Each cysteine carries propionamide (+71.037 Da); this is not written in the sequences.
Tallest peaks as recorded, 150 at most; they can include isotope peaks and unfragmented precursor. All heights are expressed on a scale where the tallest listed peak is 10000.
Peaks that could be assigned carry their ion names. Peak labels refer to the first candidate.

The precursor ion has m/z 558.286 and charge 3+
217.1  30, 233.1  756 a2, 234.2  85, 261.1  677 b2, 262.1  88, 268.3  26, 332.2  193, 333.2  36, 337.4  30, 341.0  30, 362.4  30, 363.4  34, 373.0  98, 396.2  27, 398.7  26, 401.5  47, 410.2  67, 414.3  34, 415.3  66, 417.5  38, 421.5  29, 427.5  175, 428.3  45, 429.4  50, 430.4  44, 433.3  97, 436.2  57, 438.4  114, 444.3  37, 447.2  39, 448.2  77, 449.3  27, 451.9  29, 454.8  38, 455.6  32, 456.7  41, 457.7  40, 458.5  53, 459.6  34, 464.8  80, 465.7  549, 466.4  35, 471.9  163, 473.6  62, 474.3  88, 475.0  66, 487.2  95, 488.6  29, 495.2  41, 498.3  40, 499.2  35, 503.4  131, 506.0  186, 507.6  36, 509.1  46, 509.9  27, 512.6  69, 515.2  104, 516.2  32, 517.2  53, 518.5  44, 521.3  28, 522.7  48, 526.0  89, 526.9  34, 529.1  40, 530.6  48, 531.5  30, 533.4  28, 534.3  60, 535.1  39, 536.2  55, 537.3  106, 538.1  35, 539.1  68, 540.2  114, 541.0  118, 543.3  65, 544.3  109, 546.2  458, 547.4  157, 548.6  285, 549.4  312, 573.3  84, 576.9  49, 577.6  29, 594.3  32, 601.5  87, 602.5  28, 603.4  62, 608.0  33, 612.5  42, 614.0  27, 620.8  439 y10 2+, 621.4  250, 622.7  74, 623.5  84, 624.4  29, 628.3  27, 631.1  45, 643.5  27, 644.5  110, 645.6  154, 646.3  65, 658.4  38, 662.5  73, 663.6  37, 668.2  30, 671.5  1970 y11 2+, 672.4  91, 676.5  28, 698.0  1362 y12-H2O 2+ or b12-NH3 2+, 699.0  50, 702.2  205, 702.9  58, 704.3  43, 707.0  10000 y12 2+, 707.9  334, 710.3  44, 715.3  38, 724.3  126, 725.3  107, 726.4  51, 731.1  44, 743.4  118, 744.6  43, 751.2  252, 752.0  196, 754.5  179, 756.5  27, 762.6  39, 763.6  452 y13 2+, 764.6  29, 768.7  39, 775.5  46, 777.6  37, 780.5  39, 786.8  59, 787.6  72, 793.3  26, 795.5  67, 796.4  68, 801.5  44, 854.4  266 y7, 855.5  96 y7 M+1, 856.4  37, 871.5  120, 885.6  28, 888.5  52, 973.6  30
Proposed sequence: FLATETRPYFQGSR (very high, 99%)
Mods: none
Theoretical neutral mass: 1671.8369 Da
Residues whose order the peaks leave open: E5-R7, P8-R14

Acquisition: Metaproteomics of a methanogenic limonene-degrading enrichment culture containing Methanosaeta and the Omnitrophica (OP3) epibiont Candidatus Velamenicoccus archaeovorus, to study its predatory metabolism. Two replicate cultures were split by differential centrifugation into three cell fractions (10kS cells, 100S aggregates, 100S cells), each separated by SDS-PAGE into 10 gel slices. The sample: run type: fraction series; organism: Methanosaeta and Candidatus Velamenicoccus archaeovorus (enrichment culture); material: cells; medium: methanogenic medium with limonene as carbon source; extract: 10 000 S pellet (10kS cells); fraction: gel slice 02. Digestion: trypsin. Recorded with CID fragmentation (instrument: LTQ Orbitrap Velos). Low-resolution MS/MS; allow 0.5 m/z on fragment masses.